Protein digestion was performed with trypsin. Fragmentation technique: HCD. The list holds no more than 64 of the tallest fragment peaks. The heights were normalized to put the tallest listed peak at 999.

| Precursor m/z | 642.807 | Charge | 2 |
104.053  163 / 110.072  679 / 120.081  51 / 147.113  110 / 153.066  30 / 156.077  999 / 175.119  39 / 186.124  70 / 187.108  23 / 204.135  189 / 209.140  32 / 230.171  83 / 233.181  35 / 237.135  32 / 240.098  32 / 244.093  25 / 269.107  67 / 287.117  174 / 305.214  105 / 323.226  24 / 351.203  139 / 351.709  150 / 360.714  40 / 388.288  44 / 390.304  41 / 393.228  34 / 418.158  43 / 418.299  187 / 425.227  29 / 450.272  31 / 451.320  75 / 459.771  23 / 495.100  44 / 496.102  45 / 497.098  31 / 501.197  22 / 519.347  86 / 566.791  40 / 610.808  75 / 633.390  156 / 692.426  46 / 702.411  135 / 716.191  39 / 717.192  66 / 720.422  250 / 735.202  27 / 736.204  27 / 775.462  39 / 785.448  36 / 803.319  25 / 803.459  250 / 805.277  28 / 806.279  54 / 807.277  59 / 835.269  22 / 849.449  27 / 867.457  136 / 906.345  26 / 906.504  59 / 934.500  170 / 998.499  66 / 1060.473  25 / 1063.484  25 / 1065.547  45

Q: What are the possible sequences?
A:
* (tmtpro)-LTNSM(ox)MMH [99%]

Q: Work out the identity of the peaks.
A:
104.053,imm(M)
110.072,imm(H)
156.077,y1
269.107,y2-H2O
287.117,y2
305.214,intact tag
390.304,a1
418.158,y3
418.299,b1
501.197,y4-CH4SO
519.347,b2
610.808,prec-CH4SO++
633.390,b3
692.426,a4
702.411,b4-H2O
720.422,b4
803.319,y7-CH4SO
803.459,b5-CH4SO
849.449,b5-H2O
867.457,b5
934.500,b6-CH4SO
998.499,b6
1065.547,b7-CH4SO

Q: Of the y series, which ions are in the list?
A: y1, y2 and y3.

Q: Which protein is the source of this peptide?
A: Small ribosomal subunit protein uS7 (RPS5, P46782, Homo sapiens), residues 72 to 79.

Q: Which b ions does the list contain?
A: b1, b2, b3, b4, b5 and b6.